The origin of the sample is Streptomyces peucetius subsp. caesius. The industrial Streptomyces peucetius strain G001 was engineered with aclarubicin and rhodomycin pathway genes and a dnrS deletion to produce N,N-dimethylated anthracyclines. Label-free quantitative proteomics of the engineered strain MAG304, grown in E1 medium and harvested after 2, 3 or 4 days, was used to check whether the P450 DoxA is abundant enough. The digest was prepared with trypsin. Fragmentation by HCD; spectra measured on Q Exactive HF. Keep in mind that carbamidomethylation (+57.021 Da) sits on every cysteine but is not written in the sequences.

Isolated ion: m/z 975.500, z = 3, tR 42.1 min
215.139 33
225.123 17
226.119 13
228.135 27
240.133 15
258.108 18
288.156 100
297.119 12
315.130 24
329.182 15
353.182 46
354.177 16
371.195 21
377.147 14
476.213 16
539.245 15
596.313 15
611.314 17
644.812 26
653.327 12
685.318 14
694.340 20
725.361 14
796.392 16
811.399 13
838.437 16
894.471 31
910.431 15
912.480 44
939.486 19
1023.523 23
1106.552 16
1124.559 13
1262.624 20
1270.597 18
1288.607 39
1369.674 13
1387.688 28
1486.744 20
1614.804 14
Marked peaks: 288.16 y3+ | 371.20 b3+ | 685.32 b6+ | 912.48 b8+ | 1288.61 b11+ | 644.81 b11++ | 1387.69 b12+ | 694.34 b12++ | 1486.74 b13+ | 1614.80 b14+ | 1262.62 b23++ | 1369.67 b25++ | 225.12 b2-H2O+ | 353.18 b3-H2O+ | 539.25 b5-H2O+ | 796.39 b7-NH3+ | 894.47 b8-H2O+ | 1270.60 b11-H2O+ | 215.14 a2+ | 226.12 PQ internal | 228.14 VQ internal | 258.11 QE internal | 297.12 QEG-H2O internal | 315.13 QEG internal | 329.18 NIT internal | 354.18 GPQA internal | 377.15 NFD internal | 476.21 VNFD internal | 653.33 PQAENI internal
Ranking: {"ELQEGQKVNFDVVQGQKGPQAENITPA": 0.90}
PTMs: none | Formula: C126H202N36O44 | Calculated mass: 2923.4676 Da | Share of listed intensity explained: 80% | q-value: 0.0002 | Protein match: Cold-shock protein (OGH68_01050, A0ABY6I040) | Protein's organism: Streptomyces peucetius | Measured neutral mass: 2923.478 Da | Residues the ladder does not order: E1-Q3, E4-Q6, K7-V8, N9-D11, G15-N23, P26-A27